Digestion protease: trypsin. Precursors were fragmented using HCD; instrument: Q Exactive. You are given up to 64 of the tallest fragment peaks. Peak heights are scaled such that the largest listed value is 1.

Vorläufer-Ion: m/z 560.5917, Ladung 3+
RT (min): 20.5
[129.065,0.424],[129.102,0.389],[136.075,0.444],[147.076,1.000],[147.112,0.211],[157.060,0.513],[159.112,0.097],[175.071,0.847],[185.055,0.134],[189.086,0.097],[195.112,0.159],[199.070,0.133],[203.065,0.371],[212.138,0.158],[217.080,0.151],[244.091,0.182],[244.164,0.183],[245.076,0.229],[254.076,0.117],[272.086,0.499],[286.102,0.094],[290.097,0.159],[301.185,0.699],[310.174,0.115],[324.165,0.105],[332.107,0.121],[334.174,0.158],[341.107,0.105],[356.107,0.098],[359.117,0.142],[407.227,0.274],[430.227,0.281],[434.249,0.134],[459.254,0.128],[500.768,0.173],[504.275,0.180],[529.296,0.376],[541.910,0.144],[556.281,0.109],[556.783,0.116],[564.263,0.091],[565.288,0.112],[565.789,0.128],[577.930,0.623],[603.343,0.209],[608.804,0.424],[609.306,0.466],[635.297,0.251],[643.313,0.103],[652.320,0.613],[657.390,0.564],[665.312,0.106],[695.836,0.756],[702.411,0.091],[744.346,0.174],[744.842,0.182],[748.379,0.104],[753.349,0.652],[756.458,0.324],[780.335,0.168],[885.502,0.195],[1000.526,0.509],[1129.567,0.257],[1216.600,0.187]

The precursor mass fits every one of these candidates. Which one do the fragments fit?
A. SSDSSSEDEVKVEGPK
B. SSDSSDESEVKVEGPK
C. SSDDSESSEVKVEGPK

A, i.e. SSDSSSEDEVKVEGPK. Looking at matched b and y ions, we get 19 for A, 15 for B and 12 for C.

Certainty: very high, 99%
Peaks accounted for: [(129.102, "y1-H2O"), (147.076, "a2"), (147.112, "y1"), (157.060, "b2-H2O"), (175.071, "b2"), (185.055, "int. SD-H2O"), (189.086, "int. SE-CO"), (199.070, "int. SE-H2O"), (203.065, "int. SD"), (217.080, "int. SE"), (244.164, "y2"), (245.076, "int. ED"), (272.086, "b3-H2O"), (290.097, "b3"), (301.185, "y3"), (332.107, "int. SED"), (359.117, "b4-H2O"), (430.227, "y4"), (434.249, "y8-H2O^2"), (500.768, "y9^2"), (529.296, "y5"), (556.281, "y10-H2O^2"), (556.783, "y10-H2O^2 13C"), (565.288, "y10^2"), (565.789, "y10^2 13C"), (608.804, "y11^2"), (609.306, "y11^2 13C"), (643.313, "y12-H2O^2"), (652.320, "y12^2"), (657.390, "y6"), (695.836, "y13^2"), (744.346, "y14-H2O^2"), (744.842, "y14-NH3^2"), (753.349, "y14^2"), (756.458, "y7"), (885.502, "y8"), (1000.526, "y9"), (1129.567, "y10"), (1216.600, "y11")]